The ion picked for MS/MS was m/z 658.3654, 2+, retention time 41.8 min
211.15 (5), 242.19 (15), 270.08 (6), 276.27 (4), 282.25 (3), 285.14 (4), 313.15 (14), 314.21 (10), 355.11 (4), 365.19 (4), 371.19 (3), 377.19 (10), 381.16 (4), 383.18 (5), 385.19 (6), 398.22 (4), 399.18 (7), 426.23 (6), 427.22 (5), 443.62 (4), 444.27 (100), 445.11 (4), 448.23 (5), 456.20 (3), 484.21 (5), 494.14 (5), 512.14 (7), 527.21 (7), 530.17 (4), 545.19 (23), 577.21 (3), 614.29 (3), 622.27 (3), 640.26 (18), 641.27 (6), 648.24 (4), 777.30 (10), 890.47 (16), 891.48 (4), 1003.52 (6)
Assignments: 577.21 is y6 | 648.24 is y7 | 777.30 is y8 | 890.47 is y9 | 1003.52 is y10 | 242.19 is b3 | 313.15 is b4 | 426.23 is b5 | 285.14 is a4 | 398.22 is a5 | 891.48 is y9 isotope
Peptide call: GIAAIIEASANGTK
Posterior probability: 90%
Modifications: none
Formula: C56H98N16O20
Calculated monoisotopic mass: 1314.7143 Da
Precursor mass error: +1.5 ppm
Intensity explained: 24%
Bond coverage: 6 of 13
Source protein: Uncharacterized protein YqhQ (yqhQ, P54515)
Precursor neutral mass: 1314.716 Da
Residues the ladder does not order: G1-A3, S9-K14

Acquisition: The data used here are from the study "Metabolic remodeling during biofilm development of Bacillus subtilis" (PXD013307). This one is from Bacillus subtilis subsp. subtilis NCIB 3610 = ATCC 6051 = DSM 10. The sample: strain: NCIB 3610; material: pellicle biofilm cells; time: 32 h. Proteolytic enzyme: trypsin. Fragmented using HCD. MS2 resolution: low (0.5 m/z tolerance).